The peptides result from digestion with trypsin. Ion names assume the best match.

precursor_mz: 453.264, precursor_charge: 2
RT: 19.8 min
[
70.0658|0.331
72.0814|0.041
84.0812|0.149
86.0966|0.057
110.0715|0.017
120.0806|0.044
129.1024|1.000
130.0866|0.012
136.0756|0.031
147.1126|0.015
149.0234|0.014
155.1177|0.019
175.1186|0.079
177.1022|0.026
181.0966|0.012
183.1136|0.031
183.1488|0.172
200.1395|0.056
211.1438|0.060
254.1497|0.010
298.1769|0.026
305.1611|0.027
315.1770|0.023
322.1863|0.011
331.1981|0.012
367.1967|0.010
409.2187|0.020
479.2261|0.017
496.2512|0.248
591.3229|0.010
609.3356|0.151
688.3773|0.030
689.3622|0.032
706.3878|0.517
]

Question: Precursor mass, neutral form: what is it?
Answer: Neutral mass = 2 × (m/z − 1.00728) = 904.513 Da.

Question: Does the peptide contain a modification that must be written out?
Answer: Modifications to report: none.

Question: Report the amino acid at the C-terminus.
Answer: Arginine [R].

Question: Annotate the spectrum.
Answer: 70.07 is imm. P, 84.08 is imm. K-17, 86.10 is imm. L/I, 120.08 is imm. F, 175.12 is y1, 183.11 is b2-17, 183.15 is int PL-28, 200.14 is b2, 211.14 is int PL, 298.18 is int PLS, 305.16 is y2-17, 322.19 is y2, 409.22 is y3, 479.23 is y4-17, 496.25 is y4, 591.32 is y5-18, 609.34 is y5, 688.38 is y6-18, 689.36 is y6-17, 706.39 is y6

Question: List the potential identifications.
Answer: AKPLSSFR [confident, 99%]

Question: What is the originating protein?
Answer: Fimbrin (FM, Q26574), residues 532 to 539; the same sequence is also encoded elsewhere (other genes: 1).